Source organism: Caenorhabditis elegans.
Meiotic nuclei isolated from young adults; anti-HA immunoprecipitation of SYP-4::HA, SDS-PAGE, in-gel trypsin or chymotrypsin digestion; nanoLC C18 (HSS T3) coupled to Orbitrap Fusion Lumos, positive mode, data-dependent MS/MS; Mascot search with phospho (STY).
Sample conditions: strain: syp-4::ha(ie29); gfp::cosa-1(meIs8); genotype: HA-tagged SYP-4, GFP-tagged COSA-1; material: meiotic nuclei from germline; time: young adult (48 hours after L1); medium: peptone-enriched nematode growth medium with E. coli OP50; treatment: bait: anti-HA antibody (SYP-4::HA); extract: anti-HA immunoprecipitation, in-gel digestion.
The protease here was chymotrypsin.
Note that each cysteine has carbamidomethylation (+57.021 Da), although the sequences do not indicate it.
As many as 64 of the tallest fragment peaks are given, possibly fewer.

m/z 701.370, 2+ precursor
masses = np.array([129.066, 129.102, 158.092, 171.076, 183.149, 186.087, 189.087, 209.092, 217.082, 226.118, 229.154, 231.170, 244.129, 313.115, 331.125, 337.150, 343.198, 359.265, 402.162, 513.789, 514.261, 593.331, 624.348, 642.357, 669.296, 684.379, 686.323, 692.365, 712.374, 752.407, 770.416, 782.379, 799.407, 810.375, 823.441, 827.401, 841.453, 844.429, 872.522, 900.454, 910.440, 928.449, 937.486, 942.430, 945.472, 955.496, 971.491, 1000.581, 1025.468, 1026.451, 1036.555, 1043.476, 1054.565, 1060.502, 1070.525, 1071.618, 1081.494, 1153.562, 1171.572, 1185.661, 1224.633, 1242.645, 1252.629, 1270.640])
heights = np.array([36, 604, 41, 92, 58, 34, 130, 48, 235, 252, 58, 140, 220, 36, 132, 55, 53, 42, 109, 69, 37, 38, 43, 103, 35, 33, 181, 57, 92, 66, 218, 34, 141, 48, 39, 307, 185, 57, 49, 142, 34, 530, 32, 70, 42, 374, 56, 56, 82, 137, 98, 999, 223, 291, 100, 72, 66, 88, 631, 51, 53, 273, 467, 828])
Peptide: TDNAQRLEDKVL, 99%
Modified residues: none | Molecular formula: C58H100N18O22 | Theoretical neutral mass: 1400.7260 Da | Matched intensity: 61% | Bond coverage: 10 of 11 | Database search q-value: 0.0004 | Observed mass: 1400.725 Da | Order not fixed by the main ion series: T1-D2
What each peak is: {"y2": 231.170, "y3": 359.265, "y7": 872.522, "y8": 1000.581, "y9": 1071.618, "y10": 1185.661, "y10^2+": 593.331, "b2": 217.082, "b3": 331.125, "b4": 402.162, "b6": 686.323, "b7": 799.407, "b8": 928.449, "b9": 1043.476, "b10": 1171.572, "b11": 1270.640, "b3-18": 313.115, "b6-17": 669.296, "b7-17": 782.379, "b8-18": 910.440, "b9-18": 1025.468, "b9-17": 1026.451, "b10-18": 1153.562, "b11-18": 1252.629, "a2": 189.087, "a8": 900.454, "a11": 1242.645, "precursor-18^2+": 692.365, "NA-28 internal": 158.092, "NA internal": 186.087, "DK internal": 244.129, "DKV internal": 343.198, "RLED internal": 514.261}